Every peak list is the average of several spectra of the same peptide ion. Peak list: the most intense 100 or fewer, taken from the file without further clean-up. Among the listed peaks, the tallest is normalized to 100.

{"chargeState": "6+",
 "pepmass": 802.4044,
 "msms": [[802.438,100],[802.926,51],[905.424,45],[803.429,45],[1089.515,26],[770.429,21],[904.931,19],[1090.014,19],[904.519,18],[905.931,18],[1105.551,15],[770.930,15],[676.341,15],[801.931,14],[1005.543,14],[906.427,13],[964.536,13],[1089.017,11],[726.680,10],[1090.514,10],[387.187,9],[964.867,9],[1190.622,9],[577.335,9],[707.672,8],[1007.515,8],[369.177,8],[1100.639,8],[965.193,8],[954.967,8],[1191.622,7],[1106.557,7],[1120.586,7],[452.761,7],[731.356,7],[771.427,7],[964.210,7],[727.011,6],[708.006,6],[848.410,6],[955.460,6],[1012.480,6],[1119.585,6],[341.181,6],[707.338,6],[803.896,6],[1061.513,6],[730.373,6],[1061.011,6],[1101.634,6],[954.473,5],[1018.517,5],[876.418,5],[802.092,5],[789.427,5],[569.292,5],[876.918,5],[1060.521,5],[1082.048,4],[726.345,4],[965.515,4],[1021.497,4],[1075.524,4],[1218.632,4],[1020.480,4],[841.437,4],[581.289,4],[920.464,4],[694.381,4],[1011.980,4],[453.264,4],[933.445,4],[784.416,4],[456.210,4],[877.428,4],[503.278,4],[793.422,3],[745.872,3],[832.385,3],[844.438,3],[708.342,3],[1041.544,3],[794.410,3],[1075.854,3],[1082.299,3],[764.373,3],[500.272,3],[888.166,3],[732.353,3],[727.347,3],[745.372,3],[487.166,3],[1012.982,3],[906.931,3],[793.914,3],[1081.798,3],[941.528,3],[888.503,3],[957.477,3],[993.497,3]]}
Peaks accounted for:
mz,ion
581.29,y5
694.38,y6
904.52,y8
452.76,y8^2
1100.64,y10
387.19,b4
841.44,b9
789.43,y7-H2O
965.52,y18-NH3^2
369.18,b4-H2O
1060.52,b21-H2O^2
453.26,y8^2+i
1061.01,b21-H2O^2+i
1061.51,b21-H2O^2+2i
1101.63,y10+i
First choice: AVESVGGQLLITADHGNAEQM[Oxidation]RDPATGQAHTAHTN[Deamidated]LPVPLIYVGDK, probability 30%; or AVESVGGQLLITADHGN[Deamidated]AEQM[Oxidation]RDPATGQAHTAHTNLPVPLIYVGDK, probability 25%; or another sequence or form, probability 45%
These differ only in where the modification sits.

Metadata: Sample organism: Escherichia coli. Peptide fragmentation: HCD.